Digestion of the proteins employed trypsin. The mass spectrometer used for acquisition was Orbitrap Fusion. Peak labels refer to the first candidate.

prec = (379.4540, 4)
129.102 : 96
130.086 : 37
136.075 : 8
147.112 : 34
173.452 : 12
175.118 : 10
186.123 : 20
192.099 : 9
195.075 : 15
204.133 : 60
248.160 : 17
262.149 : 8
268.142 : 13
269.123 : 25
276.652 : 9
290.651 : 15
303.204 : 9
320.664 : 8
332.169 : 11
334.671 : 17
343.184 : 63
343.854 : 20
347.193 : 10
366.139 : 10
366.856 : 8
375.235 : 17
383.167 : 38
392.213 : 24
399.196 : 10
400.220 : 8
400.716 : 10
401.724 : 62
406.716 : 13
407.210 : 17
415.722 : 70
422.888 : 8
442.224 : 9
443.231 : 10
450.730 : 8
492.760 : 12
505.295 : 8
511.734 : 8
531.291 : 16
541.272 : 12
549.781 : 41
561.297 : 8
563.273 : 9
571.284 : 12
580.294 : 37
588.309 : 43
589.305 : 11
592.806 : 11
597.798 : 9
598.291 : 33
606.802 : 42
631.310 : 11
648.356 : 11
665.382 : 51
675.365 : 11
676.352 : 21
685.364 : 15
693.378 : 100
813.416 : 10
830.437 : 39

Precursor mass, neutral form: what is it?
From (m/z − 1.00728) × 4 we get 1513.787 Da.

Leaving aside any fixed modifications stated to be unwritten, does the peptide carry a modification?
The answer is no.

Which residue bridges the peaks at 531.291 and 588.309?
The spacing comes out at 57.018. That corresponds to glycine (G), residue mass 57.021.

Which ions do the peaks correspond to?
{"y1 +K": 147.11, "y2 +G": 204.13, "y3 +V": 303.20, "y5 +NN": 531.29, "y6 +G": 588.31, "y7 +P": 685.36, "y7(2+)": 343.18, "b4": 443.23, "b5 +H": 580.29, "b5(2+)": 290.65, "b6 +I": 693.38, "b6(2+)": 347.19, "b7 +H": 830.44, "b7(2+)": 415.72, "b9(2+) +PG": 492.76, "b10(2+) +N": 549.78, "b10(3+)": 366.86, "b11(2+) +N": 606.80, "y1-18": 129.10, "y1-17": 130.09, "y2-18": 186.12, "y4-17": 400.22, "y6-17": 571.28, "y7-17(2+)": 334.67, "b2-17": 268.14, "b5-17": 563.27, "b6-18": 675.37, "b6-17": 676.35, "b7-17": 813.42, "b7-18(2+)": 406.72, "b7-17(2+)": 407.21, "b10-17(2+)": 541.27, "b11-18(2+)": 597.80, "b11-17(2+)": 598.29, "a6": 665.38, "int. PGN": 269.12, "int. PGNN": 383.17}

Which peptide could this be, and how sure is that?
QRGTHIHPGNNVGK
Posterior probability: 0.99